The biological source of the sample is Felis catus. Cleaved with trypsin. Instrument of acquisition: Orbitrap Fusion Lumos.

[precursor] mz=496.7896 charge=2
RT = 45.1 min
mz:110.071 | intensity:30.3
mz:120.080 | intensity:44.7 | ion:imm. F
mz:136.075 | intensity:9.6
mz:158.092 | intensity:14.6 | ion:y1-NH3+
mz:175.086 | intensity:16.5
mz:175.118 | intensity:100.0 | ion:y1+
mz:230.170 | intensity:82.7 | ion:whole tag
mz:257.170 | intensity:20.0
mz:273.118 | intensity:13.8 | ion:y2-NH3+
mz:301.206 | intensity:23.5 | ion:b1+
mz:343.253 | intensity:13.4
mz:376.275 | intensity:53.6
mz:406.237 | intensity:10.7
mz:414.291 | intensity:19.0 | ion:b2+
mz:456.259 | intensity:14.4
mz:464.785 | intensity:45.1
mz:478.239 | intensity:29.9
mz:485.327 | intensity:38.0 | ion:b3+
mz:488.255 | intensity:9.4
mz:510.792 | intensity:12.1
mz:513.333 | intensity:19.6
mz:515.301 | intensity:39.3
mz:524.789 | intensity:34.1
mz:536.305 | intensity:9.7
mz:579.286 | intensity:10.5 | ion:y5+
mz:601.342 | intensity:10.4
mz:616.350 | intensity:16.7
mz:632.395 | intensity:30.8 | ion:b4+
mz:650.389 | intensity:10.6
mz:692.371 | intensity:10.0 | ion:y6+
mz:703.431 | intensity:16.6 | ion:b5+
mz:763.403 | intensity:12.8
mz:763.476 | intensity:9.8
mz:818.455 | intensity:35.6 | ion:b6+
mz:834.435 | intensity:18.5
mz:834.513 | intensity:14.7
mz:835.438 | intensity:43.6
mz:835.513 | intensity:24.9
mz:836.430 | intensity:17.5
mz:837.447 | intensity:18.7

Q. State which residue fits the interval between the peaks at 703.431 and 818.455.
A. The gap is 115.024, which matches aspartate (D), residue mass 115.027.

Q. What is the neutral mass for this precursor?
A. It comes to 991.565 Da, via (m/z − 1.00728) × 2.

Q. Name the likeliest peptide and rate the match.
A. [TMT6plex]-AIAFADR
Confidence: confident

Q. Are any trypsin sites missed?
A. The peptide contains none.

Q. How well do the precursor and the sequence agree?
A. The theoretical m/z is 496.7900, which gives an error of -0.7 ppm.